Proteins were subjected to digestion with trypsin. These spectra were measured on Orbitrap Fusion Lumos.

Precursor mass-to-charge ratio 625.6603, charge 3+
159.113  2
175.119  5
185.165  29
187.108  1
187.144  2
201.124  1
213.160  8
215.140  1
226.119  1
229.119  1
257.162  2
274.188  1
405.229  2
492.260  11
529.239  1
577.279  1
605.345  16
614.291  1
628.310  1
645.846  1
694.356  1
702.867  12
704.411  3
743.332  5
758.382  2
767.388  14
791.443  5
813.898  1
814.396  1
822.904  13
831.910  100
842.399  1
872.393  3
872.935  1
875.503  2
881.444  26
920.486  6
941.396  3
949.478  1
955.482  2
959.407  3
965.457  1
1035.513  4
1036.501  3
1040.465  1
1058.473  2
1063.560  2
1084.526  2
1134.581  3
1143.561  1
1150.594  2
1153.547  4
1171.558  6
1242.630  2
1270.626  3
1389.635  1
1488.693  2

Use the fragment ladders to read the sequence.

For the precursor at m/z 625.6603 in charge state 3+, the neutral mass is 1873.959 Da.

Reading the y ions from the C-terminus, with water plus a proton (19.018) as the start:
y1 175.119: +156.101 = R
y2 274.188: +99.069 = V
y3 405.229: +131.041 = M
y4 492.260: +87.031 = S
y5 605.345: +113.085 = L/I
y6 704.411: +99.066 = V
y7 791.443: +87.032 = S
y8 920.486: +129.043 = E
y9 1035.513: +115.027 = D
y10 1134.581: +99.068 = V
Subtracting the last y ion from MH+: 740.39 = a gap, left open

Stepping through the b ions from the N-terminus, beginning from a proton (1.007):
b2 213.160: +212.153 = a gap that fits L/I + V (order open)
b ion 955.482: +742.322 = a gap, left open
b ion 1084.526: +129.044 = E
b ion 1171.558: +87.032 = S
b ion 1270.626: +99.068 = V

Given the precursor mass, the b ion at 213.160 and the y ion at 1134.581 break bonds that are 528.23 apart: a gap, left open

Combined: [gap 212.153][gap 528.23]VDESVLSMVR. These steps give only the mass of each gap. Read L as L or I.

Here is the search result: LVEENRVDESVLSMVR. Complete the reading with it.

212.153: LV, 212.152 by calculation
528.23: EENR, 528.229 by calculation
Its calculated mass is 1873.957 Da, and the precursor gives 1873.959.

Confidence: near certain, 99%
Peak assignments:
| m/z | ion |
|---|---|
| 831.91 | y14^2+ |
| 185.17 | a2 |
| 881.44 | y15^2+ |
| 605.35 | y5 |
| 767.39 | y13^2+ |
| 822.90 | y14-H2O^2+ |
| 702.87 | y12^2+ |
| 492.26 | y4 |
| 213.16 | b2 |
| 920.49 | y8 |
| 1171.56 | b10 |
| 175.12 | y1 |
| 791.44 | y7 |
| 1035.51 | y9 |
| 1153.55 | b10-H2O |
| 704.41 | y6 |
| 1134.58 | y10 |
| 1270.63 | b11 |
| 758.38 | y13-H2O^2+ |
| 405.23 | y3 |
| 1084.53 | b9 |
| 955.48 | b8 |
| 257.16 | y2-NH3 |
| 159.11 | internal-SV-CO |
| 1242.63 | a11 |
| 872.94 | y15-NH3^2+ |
| 694.36 | y12-NH3^2+ |
| 187.11 | internal-SV |
| 201.12 | internal-LS |
| 529.24 | internal-EENR |
| 577.28 | b10-H2O^2+ |
| 645.85 | y11^2+ |
| 274.19 | y2 |
| 229.12 | internal-VE |
| 1143.56 | a10 |